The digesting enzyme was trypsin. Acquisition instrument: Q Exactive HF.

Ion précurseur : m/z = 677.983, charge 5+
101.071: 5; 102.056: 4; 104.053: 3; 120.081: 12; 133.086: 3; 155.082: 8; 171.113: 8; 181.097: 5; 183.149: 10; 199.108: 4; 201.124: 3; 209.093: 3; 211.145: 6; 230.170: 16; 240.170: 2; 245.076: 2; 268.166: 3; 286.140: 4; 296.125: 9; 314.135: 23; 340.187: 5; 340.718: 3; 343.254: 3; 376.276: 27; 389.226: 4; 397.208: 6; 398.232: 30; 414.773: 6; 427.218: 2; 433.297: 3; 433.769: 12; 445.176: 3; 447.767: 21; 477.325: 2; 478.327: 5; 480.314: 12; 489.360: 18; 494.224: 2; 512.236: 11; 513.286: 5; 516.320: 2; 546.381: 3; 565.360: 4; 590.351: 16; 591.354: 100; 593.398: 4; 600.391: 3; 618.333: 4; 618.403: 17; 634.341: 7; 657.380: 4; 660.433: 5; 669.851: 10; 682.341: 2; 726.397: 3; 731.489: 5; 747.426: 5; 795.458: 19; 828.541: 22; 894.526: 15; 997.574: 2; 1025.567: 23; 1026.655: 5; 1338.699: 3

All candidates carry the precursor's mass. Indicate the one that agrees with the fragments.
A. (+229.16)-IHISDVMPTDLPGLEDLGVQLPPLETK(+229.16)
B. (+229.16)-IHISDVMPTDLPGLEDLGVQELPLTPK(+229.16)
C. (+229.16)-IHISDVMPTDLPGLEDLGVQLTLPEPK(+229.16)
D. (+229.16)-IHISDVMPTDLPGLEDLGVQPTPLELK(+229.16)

D, peptide (+229.16)-IHISDVMPTDLPGLEDLGVQPTPLELK(+229.16). A count of matched b and y ions gives 16 for A, 15 for B, 15 for C and 19 for D.

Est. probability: 99%
Interpreted peaks: imm(Q) = 101.071, imm(E) = 102.056, imm(M) = 104.053, int. PG = 155.082, int. GL = 171.113, int. PT-H2O = 181.097, int. LP-CO = 183.149, int. PT = 199.108, int. IS = 201.124, int. LP = 211.145, intact tag = 230.170, int. ED = 245.076, int. LPG = 268.166, int. DLG = 286.140, int. PTD-H2O = 296.125, int. PTD = 314.135, int. PLE = 340.187, b4 2+ = 340.718, b1 = 343.254, y1 = 376.276, b5-H2O 2+ = 389.226, int. PGLE = 397.208, b5 2+ = 398.232, y5 2+ = 414.773, int. PTDL = 427.218, int. MPTD = 445.176, b6 2+ = 447.767, b2 = 480.314, y2 = 489.360, int. PGLED = 512.236, b7 2+ = 513.286, b3 = 593.398, y3-H2O = 600.391, y3 = 618.403, b10 2+ = 669.851, b11 2+ = 726.397, y4 = 731.489, b5 = 795.458, y5 = 828.541, b6 = 894.526, a7 = 997.574, b7 = 1025.567, b10 = 1338.699